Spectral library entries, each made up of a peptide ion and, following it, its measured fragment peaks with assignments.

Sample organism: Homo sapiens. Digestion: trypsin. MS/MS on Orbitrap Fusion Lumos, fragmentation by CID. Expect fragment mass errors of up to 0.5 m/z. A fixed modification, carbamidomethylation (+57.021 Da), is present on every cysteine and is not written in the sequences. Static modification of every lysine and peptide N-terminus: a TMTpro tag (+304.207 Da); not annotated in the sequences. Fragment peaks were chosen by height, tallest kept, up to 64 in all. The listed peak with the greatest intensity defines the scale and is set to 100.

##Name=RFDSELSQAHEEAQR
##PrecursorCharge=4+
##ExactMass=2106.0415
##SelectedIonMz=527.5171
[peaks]
174.96=7 (y1)
288.20=8
289.32=8
313.76=14
326.35=5
362.37=62 (b3^2)
374.21=11 (y3)
385.31=32 (y6^2)
420.77=8 (y7^2)
468.09=6
470.05=18 (b5^2)
474.67=4
475.71=4
477.60=12
483.37=50
486.43=7
492.59=51 (b10^3)
493.70=5
496.69=17
503.09=28 (y4)
504.13=8 (y4 iso1)
512.40=5
513.08=5
515.51=7
516.97=6
518.75=13
519.68=6
521.39=8
522.99=19 (p-18^4)
535.86=10 (b11^3)
561.33=11 (b7-18^2)
569.50=8
570.14=4 (b7^2)
578.56=20 (b12^3)
579.46=6
585.04=13 (y10^2)
597.11=5
602.28=9 (b13^3)
620.65=5
625.29=8 (b8-18^2)
626.28=6
632.17=54 (y5)
633.17=8 (y5 iso1)
634.52=53 (b8^2)
636.00=4
644.39=4
645.44=10
650.96=76
652.01=4
659.79=7
660.69=13 (b9-18^2)
669.96=100 (b9^2)
684.68=5
692.85=37 (y12^2)
712.43=4
742.02=6
766.30=6
767.30=10
769.17=16 (y6)
770.10=5 (y6 iso1)
840.20=7 (y7)
899.24=12
900.28=76
901.31=12
Chance of being right: 99%

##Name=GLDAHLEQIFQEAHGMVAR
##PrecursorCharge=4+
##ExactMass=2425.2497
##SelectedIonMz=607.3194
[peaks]
209.14=6
322.23=5
335.68=11 (y6^2)
371.24=8 (y7^2)
385.86=10
399.75=30 (b5^2)
434.17=9
451.20=7
456.14=13 (b6^2)
475.52=10
476.20=5 (y4)
490.87=7
520.83=18 (b7^2)
522.07=6
523.95=4
533.09=48 (y5)
534.14=9 (y5 iso1)
541.97=15
557.16=6
562.46=7
566.42=7
572.11=27 (b3-18)
573.45=17 (y10^2)
579.12=6
580.84=5
584.74=28 (b8^2)
586.78=7
589.25=23 (y15^3)
590.27=100 (b3)
591.37=16 (b3 iso1)
592.37=6
595.25=7
598.60=41
601.35=7
629.90=11 (y11^2)
632.04=13
641.53=29 (b9^2)
651.14=6
652.80=5
661.22=16 (b4)
662.20=6 (b4 iso1)
670.29=21 (y6)
685.17=13
685.92=4
691.43=14
693.89=22 (y12^2)
715.27=6
741.28=8 (y7)
743.82=4
749.72=16
755.74=32
757.26=17
758.57=57 (y13^2)
766.37=5
778.63=5
779.62=5
808.72=6
815.08=61 (y14^2)
843.41=15 (b12^2)
844.15=5
870.18=7
879.11=13 (b13^2)
968.29=5
999.28=4
Chance of being right: 99%

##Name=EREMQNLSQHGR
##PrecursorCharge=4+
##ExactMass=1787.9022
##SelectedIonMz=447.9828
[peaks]
232.05=7 (y2)
240.49=4
292.34=3
344.00=4
364.85=3
369.13=25 (y3)
370.06=5 (y3 iso1)
382.06=3
387.36=4
391.27=3
393.45=4
395.56=4
401.95=4
402.80=3
406.14=3
407.76=8
412.93=9
415.09=19
416.73=3
417.82=20
420.05=5
421.68=18
423.52=12
425.78=17 (b4^2)
426.90=9
428.64=4
429.85=36
431.81=58
433.04=8
434.09=5
435.00=4
436.35=22
437.85=4
438.63=4
439.36=48
440.57=3
442.05=17
443.58=10 (p-18^4)
465.94=4
489.83=17 (b5^2)
497.22=16 (y4)
498.19=7 (y4 iso1)
506.81=4
519.88=7
532.97=4
539.14=6
545.11=12
546.78=100 (b6^2)
547.95=3
549.46=4
554.24=4
566.01=3
567.20=4
584.22=19 (y5)
585.21=6 (y5 iso1)
589.17=3
594.06=3
603.33=28 (b7^2)
629.16=3
637.53=6
638.37=5
646.87=17 (b8^2)
702.26=4
710.77=8 (b9^2)
Chance of being right: 99%

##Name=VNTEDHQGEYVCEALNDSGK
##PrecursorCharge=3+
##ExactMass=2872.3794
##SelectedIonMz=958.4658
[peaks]
322.19=35
451.25=38 (y1)
508.24=28 (y2)
538.05=19
550.25=17
564.65=31 (b7^2)
594.30=18
595.27=63 (y3)
630.77=19
643.75=32
644.93=35
657.66=48 (b9^2)
679.26=21
710.47=41 (y4)
739.42=67 (b10^2)
775.05=30
780.46=25
788.77=81 (b11^2)
793.20=17
794.41=22
824.36=77 (y5)
841.24=18
863.24=45 (b5)
868.78=36 (b12^2)
879.35=27
894.22=39
896.48=17
902.41=17
908.70=30
917.12=19
918.67=17
922.70=20
925.31=27
933.56=66 (b13^2)
936.08=28
937.54=58 (y6 or y14^2)
938.37=23
940.49=100
941.97=30
943.39=22
946.42=19
949.58=72
968.94=76 (b14^2)
1006.04=23 (y15^2)
1008.51=42 (y7)
1025.41=80 (b15^2)
1037.48=21
1042.58=22
1082.39=48 (b16^2)
1083.22=24
1097.79=22
1098.98=20
1123.71=23
1137.65=33 (y8)
1140.09=83 (b17^2)
1297.57=54 (y9)
1314.77=19
1350.11=22
1358.44=28
1359.60=59
1396.59=17 (y10)
1585.76=21
1759.21=27
1760.61=18
Chance of being right: 99%

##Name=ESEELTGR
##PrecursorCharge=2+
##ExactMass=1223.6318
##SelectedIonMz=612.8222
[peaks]
175.01=4 (y1)
230.04=3
306.07=2
316.44=4
337.91=2
390.13=2
402.26=2
414.60=2
433.20=2
434.32=19 (b1)
435.14=2 (b1 iso1)
446.20=30 (y4)
446.96=2
497.06=3
503.05=2
521.25=3 (b2)
525.60=2
534.36=2
563.32=4
575.19=18 (y5)
581.68=6
582.44=2
590.64=11
594.71=4
597.57=4
603.81=40 (p-18^2)
607.02=5
622.24=3 (a3)
649.51=2
650.26=17 (b3)
651.00=2
704.20=2
718.15=3
751.22=2 (a4)
773.29=2
779.22=27 (b4)
780.32=2 (b4 iso1)
791.33=22 (y7)
864.39=2
892.34=16 (b5)
912.55=2
957.05=2
975.24=2
977.42=2
993.55=6 (b6)
995.36=12
996.50=2
1032.58=2
1046.92=2
1049.31=6
1050.39=8 (b7)
1051.38=4 (b7 iso1)
1052.39=3
1064.58=4
1065.39=16
1066.28=12
1067.36=100
1068.37=24
1069.41=39
1070.76=6
1094.42=2
1095.40=7
1096.25=2
1097.57=4
Chance of being right: 99%